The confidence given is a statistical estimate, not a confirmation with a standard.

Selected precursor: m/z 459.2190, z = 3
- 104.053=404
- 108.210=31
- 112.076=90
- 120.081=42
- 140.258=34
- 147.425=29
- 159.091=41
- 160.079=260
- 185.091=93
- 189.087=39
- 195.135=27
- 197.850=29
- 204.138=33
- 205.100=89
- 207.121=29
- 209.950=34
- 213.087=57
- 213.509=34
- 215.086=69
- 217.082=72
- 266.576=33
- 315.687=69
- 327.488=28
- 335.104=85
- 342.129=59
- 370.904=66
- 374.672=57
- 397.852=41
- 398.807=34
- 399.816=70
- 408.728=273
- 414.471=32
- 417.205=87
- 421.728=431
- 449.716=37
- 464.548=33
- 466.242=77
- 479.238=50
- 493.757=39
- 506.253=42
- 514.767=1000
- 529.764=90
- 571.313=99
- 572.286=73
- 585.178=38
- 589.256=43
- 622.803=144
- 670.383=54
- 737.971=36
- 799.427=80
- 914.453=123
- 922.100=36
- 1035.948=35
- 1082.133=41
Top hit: MTDPDEVARRW
Estimated confidence: very strong
Calculated monoisotopic mass: 1374.6350 Da
Precursor mass error: +0.1 ppm
Intensity explained: 57%
Backbone bonds with an ion: 6 of 10
Neutral mass: 1374.635 Da
Peaks accounted for:
y8^2	514.767
Imm-M	104.053
y6^2	408.728
y10^2	622.803
y7-NH3	914.453
y4-NH3	571.313
internal DP-CO	185.091
y1	205.100
y6-NH3	799.427
y7^2	466.242
y9^2	572.286
internal TD	217.082
b2-H2O	215.086
internal PDE	342.129
internal DP	213.087
y5-NH3	670.383
y8-NH3^2	506.253
Imm-W	159.091
internal TD-CO	189.087

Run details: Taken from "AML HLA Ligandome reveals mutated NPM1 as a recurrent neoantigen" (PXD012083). The sample analysed here came from Homo sapiens. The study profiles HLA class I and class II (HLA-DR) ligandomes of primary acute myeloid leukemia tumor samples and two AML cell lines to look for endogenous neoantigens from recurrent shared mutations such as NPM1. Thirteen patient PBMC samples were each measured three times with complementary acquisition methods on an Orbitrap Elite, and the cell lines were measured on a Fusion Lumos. Conditions of this sample: material: peripheral blood mononuclear cells; clinical group: acute myeloid leukemia; extract: HLA-bound peptides (immunoprecipitation). Digestion: none; peptides measured without protease treatment. Fragmentation by HCD.